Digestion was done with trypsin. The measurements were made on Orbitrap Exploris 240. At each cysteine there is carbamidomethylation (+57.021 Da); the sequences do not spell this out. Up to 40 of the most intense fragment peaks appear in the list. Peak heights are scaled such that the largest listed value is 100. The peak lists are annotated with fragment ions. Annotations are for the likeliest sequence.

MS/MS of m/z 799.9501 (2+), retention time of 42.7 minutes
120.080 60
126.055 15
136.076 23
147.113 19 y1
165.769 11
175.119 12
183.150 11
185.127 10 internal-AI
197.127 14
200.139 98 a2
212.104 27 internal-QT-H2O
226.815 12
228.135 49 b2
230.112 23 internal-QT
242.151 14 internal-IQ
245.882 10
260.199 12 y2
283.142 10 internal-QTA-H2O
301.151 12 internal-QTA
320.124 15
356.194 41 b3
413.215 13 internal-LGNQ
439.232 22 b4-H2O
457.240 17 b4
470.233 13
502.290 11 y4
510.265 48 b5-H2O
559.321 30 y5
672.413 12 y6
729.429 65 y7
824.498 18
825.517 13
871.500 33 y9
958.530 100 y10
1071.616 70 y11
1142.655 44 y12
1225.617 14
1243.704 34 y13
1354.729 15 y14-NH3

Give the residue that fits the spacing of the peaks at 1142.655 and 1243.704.
A residue mass of 101.048, that of threonine (T), matches the observed gap of 101.049.

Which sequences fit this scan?
1. NIQTAISAAGLGNQIK (0.99)

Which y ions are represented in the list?
y1, y2, y4, y5, y6, y7, y9, y10, y11, y12 and y13.

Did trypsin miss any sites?
Missed cleavages: none.